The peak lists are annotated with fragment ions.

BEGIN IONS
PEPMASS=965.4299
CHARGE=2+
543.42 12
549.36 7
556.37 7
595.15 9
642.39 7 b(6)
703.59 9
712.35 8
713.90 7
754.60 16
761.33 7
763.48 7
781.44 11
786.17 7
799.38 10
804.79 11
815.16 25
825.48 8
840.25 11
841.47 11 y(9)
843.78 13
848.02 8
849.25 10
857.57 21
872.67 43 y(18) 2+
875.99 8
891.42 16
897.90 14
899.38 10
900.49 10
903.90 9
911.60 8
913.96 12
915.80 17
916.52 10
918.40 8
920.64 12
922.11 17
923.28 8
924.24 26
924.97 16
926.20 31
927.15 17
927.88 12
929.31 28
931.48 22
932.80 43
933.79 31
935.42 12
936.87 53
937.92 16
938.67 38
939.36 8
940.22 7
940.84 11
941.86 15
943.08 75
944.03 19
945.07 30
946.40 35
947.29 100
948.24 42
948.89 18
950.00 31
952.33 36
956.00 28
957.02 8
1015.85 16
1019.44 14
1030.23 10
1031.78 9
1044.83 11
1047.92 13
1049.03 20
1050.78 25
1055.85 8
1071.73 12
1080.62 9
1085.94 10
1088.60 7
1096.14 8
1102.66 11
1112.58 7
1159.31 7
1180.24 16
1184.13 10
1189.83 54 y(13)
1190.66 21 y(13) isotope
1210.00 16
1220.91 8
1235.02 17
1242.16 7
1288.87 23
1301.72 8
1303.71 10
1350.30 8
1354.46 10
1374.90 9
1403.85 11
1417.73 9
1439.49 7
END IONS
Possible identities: {"VSGPWDVSSSSSSSSGSSSR": "90%"}
Modified residues: none; Elemental formula: C76H120N24O35; Explained intensity: 8%; Protein: ATP phosphoribosyltransferase (SELMODRAFT_173388, D8RQF7); Protein's organism: Selaginella moellendorffii; Order not shown by the fragments: V1-S2, G3-D6, S12-R20

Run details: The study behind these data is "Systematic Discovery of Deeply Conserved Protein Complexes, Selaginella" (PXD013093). Sample species: Selaginella moellendorffii. Conditions of this sample: run type: fraction series; material: green tissue; extract: native protein extract, size exclusion chromatography; fraction: SEC fraction 12. The peptides come from proteins digested with trypsin. Measured on Orbitrap Fusion Lumos. Expect fragment mass errors of up to 0.5 m/z.